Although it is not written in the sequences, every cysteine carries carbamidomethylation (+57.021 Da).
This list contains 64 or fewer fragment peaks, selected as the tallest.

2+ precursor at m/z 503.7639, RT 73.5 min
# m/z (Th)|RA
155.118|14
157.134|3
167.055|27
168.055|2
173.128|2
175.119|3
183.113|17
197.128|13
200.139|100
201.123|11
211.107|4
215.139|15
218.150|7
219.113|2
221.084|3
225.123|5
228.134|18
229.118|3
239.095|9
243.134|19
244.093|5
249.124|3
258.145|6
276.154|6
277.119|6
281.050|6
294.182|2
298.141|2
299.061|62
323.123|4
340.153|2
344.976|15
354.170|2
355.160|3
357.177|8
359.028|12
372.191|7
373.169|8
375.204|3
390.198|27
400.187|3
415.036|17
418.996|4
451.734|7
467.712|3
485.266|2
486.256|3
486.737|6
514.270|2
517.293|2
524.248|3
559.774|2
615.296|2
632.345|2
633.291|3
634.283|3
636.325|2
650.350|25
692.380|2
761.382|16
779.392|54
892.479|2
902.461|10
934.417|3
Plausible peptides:
1. NIEFINEK	high, 99%
Modifications: none
Formula: C45H71N11O15
Error: +0.1 ppm
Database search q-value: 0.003
Protein: Sulfide-quinone reductase (sqr, O67931)
Position in protein: 70-77
Organism: Aquifex aeolicus
Neutral mass: 1005.513 Da
Order not fixed by the main ion series: F4-I5, E7-K8
Fragment ions: 276.154 -> y2 | 390.198 -> y3 | 650.350 -> y5 | 779.392 -> y6 | 892.479 -> y7 | 228.134 -> b2 | 357.177 -> b3 | 258.145 -> y2-18 | 372.191 -> y3-18 | 373.169 -> y3-17 | 485.266 -> y4-18 | 486.256 -> y4-17 | 632.345 -> y5-18 | 761.382 -> y6-18 | 211.107 -> b2-17 | 340.153 -> b3-17 | 200.139 -> a2 | 215.139 -> int. IE-28 | 225.123 -> int. IE-18 | 243.134 -> int. IE | 244.093 -> int. NE | 249.124 -> int. EF-28 | 277.119 -> int. EF | 375.204 -> int. FIN

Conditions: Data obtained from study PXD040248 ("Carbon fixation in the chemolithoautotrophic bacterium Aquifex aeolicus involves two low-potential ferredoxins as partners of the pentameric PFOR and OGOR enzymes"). Source species: Aquifex aeolicus. Sample details: strain: VF5; material: cells; medium: SME mineral medium with thiosulfate under H2/CO2; time: late exponential phase; extract: total protein extract (5% SDS), S-Trap digestion. Proteins were cut into peptides with trypsin. Fragment spectra were generated by HCD and measured on Q Exactive.